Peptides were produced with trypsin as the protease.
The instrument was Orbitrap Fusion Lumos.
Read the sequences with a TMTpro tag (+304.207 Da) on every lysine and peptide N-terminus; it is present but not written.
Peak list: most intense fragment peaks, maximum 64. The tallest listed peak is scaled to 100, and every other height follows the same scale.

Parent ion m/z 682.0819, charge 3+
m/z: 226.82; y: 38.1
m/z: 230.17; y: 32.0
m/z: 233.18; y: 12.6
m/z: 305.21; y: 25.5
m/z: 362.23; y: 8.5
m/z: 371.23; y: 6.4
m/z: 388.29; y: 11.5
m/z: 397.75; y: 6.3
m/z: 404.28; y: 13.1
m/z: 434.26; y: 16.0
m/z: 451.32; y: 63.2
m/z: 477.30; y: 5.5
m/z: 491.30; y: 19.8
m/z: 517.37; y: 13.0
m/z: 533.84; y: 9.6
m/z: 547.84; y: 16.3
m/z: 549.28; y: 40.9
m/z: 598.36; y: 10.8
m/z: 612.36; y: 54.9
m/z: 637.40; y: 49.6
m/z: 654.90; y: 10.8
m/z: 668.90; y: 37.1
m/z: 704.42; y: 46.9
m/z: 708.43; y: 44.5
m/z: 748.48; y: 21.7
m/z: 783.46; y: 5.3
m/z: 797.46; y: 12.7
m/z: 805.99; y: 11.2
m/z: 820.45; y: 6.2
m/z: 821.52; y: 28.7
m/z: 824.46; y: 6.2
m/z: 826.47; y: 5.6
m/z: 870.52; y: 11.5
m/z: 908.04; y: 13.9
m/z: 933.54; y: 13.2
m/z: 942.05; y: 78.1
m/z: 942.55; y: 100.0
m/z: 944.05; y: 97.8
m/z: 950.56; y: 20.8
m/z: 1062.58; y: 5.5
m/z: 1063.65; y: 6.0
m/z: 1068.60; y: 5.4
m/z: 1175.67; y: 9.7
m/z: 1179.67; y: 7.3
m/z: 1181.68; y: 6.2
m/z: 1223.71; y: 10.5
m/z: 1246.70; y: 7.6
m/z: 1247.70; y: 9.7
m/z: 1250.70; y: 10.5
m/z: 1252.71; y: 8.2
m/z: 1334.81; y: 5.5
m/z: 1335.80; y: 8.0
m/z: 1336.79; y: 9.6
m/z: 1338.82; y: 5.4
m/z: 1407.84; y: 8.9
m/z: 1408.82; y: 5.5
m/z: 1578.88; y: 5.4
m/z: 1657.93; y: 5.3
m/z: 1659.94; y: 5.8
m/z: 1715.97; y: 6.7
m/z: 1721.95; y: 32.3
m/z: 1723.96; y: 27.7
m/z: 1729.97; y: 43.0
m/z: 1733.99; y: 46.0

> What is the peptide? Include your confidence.
EDKIELAWK
ID confidence: 0.99
Competing matches: n/a

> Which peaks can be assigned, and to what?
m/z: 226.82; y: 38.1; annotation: ?
m/z: 230.17; y: 32.0; annotation: ?
m/z: 233.18; y: 12.6; annotation: ?
m/z: 305.21; y: 25.5; annotation: whole tag
m/z: 362.23; y: 8.5; annotation: ?
m/z: 371.23; y: 6.4; annotation: ?
m/z: 388.29; y: 11.5; annotation: ?
m/z: 397.75; y: 6.3; annotation: ?
m/z: 404.28; y: 13.1; annotation: ?
m/z: 434.26; y: 16.0; annotation: b1
m/z: 451.32; y: 63.2; annotation: y1
m/z: 477.30; y: 5.5; annotation: ?
m/z: 491.30; y: 19.8; annotation: b3++
m/z: 517.37; y: 13.0; annotation: ?
m/z: 533.84; y: 9.6; annotation: ?
m/z: 547.84; y: 16.3; annotation: b4++
m/z: 549.28; y: 40.9; annotation: b2
m/z: 598.36; y: 10.8; annotation: ?
m/z: 612.36; y: 54.9; annotation: b5++
m/z: 637.40; y: 49.6; annotation: y2
m/z: 654.90; y: 10.8; annotation: ?
m/z: 668.90; y: 37.1; annotation: b6++
m/z: 704.42; y: 46.9; annotation: b7++
m/z: 708.43; y: 44.5; annotation: y3
m/z: 748.48; y: 21.7; annotation: y7++
m/z: 783.46; y: 5.3; annotation: ?
m/z: 797.46; y: 12.7; annotation: b8++
m/z: 805.99; y: 11.2; annotation: y8++
m/z: 820.45; y: 6.2; annotation: ?
m/z: 821.52; y: 28.7; annotation: y4
m/z: 824.46; y: 6.2; annotation: ?
m/z: 826.47; y: 5.6; annotation: ?
m/z: 870.52; y: 11.5; annotation: ?
m/z: 908.04; y: 13.9; annotation: ?
m/z: 933.54; y: 13.2; annotation: y5-NH3
m/z: 942.05; y: 78.1; annotation: ?
m/z: 942.55; y: 100.0; annotation: ?
m/z: 944.05; y: 97.8; annotation: ?
m/z: 950.56; y: 20.8; annotation: y5
m/z: 1062.58; y: 5.5; annotation: ?
m/z: 1063.65; y: 6.0; annotation: y6
m/z: 1068.60; y: 5.4; annotation: ?
m/z: 1175.67; y: 9.7; annotation: ?
m/z: 1179.67; y: 7.3; annotation: ?
m/z: 1181.68; y: 6.2; annotation: ?
m/z: 1223.71; y: 10.5; annotation: b5
m/z: 1246.70; y: 7.6; annotation: ?
m/z: 1247.70; y: 9.7; annotation: ?
m/z: 1250.70; y: 10.5; annotation: ?
m/z: 1252.71; y: 8.2; annotation: ?
m/z: 1334.81; y: 5.5; annotation: ?
m/z: 1335.80; y: 8.0; annotation: ?
m/z: 1336.79; y: 9.6; annotation: b6
m/z: 1338.82; y: 5.4; annotation: ?
m/z: 1407.84; y: 8.9; annotation: b7
m/z: 1408.82; y: 5.5; annotation: ?
m/z: 1578.88; y: 5.4; annotation: ?
m/z: 1657.93; y: 5.3; annotation: ?
m/z: 1659.94; y: 5.8; annotation: ?
m/z: 1715.97; y: 6.7; annotation: ?
m/z: 1721.95; y: 32.3; annotation: ?
m/z: 1723.96; y: 27.7; annotation: ?
m/z: 1729.97; y: 43.0; annotation: ?
m/z: 1733.99; y: 46.0; annotation: ?

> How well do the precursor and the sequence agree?
Taking 682.0801 as the calculated m/z, the error equals +2.6 ppm.

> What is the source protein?
Putative actin-binding protein (Bd0697, Q6MPZ1), residues 62 to 70.

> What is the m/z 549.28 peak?
m/z 549.28 represents b2, namely the first 2 residues (ED), charge 1+.